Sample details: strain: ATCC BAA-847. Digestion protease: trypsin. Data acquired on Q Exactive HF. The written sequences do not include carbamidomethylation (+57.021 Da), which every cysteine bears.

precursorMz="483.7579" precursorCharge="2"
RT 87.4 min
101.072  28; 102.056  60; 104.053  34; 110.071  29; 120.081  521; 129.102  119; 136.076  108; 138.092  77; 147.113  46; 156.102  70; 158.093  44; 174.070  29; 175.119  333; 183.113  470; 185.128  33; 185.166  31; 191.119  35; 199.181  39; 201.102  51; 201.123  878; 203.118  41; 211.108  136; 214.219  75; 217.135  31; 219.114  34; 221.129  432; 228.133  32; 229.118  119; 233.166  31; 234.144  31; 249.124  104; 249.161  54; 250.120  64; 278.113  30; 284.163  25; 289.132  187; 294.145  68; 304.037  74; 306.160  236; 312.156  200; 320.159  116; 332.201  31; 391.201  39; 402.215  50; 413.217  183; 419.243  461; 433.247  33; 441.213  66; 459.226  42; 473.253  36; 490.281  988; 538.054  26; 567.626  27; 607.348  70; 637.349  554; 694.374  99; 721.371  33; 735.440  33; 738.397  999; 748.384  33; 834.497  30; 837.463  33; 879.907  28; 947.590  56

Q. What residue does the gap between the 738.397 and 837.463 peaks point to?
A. With a residue mass of 99.068, valine (V) matches the gap of 99.066.

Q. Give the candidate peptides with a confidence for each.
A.
1. EVTFALMR: 0.99

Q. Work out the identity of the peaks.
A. a1 102.06, Imm-M 104.05, Imm-F 120.08, y1-NH3 158.09, y1 175.12, internal-AL 185.13, internal-FA-CO 191.12, a2 201.12, b2-H2O 211.11, internal-FA 219.11, internal-TF-CO 221.13, b2 229.12, internal-TF 249.12, y2-NH3 289.13, y2 306.16, b3-H2O 312.16, internal-TFA 320.16, y3-NH3 402.22, y3 419.24, internal-TFAL 433.25, b4-H2O 459.23, y4-NH3 473.25, y4 490.28, y5 637.35, y6-NH3 721.37, y6 738.40, y7 837.46
Looks chimeric with: INYIIVKPYLSK (3+), giving y1 147.11, b2 228.13, y2 234.14, b3 391.20, y5 607.35, y6 735.44, y8 947.59